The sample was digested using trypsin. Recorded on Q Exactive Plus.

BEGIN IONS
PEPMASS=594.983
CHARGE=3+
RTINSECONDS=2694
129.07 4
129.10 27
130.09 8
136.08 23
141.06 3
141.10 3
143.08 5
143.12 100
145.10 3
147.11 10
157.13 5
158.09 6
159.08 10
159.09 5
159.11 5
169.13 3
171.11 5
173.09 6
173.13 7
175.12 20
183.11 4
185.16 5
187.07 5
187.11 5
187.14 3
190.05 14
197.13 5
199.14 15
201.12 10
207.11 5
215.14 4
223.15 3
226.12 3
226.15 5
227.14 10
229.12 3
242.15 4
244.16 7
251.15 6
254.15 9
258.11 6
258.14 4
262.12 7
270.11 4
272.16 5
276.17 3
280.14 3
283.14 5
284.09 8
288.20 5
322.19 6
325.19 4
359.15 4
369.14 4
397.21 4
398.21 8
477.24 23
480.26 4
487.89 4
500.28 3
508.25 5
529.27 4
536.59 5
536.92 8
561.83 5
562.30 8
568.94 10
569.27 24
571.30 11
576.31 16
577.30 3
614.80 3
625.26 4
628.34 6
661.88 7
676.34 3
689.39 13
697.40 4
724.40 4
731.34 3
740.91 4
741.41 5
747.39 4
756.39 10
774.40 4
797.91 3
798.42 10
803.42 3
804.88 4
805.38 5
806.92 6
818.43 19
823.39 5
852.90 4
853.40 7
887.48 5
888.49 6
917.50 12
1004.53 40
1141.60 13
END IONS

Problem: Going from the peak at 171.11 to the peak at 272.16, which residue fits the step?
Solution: The residue matching the gap of 101.05 is threonine (T), residue mass 101.05.

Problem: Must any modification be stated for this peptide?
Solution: Yes, as follows: carbamidomethylation on the N-terminus.

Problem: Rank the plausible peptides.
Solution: [+57.0215]-LTAADLHSVEIVGGSTR
P(correct): 0.85
Competing matches: something unlisted [0.15]

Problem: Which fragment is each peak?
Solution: 143.08 [internal AA]; 143.12 [a1]; 145.10 [internal TA-CO]; 158.09 [y1-NH3]; 159.08 [internal AD-CO]; 159.11 [internal SV-CO]; 171.11 [b1]; 173.09 [internal TA]; 175.12 [y1]; 187.07 [internal AD]; 187.11 [internal SV]; 201.12 [internal DL-CO]; 223.15 [internal LH-CO]; 229.12 [internal DL]; 244.16 [a2]; 251.15 [internal LH]; 254.15 [b2-H2O]; 258.11 [internal AAD]; 272.16 [b2]; 276.17 [y2]; 325.19 [b3-H2O]; 359.15 [internal TAAD]; 477.24 [y5]; 562.30 [y11-H2O++]; 571.30 [y11++]; 576.31 [y6]; 689.39 [y7]; 747.39 [y15-H2O++]; 756.39 [y15++]; 797.91 [y16-H2O++]; 806.92 [y16++]; 818.43 [y8]; 917.50 [y9]; 1004.53 [y10]; 1141.60 [y11]

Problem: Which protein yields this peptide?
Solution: Heat shock protein Hsp70 (HSP70F, B7GE61), residues 355 to 371.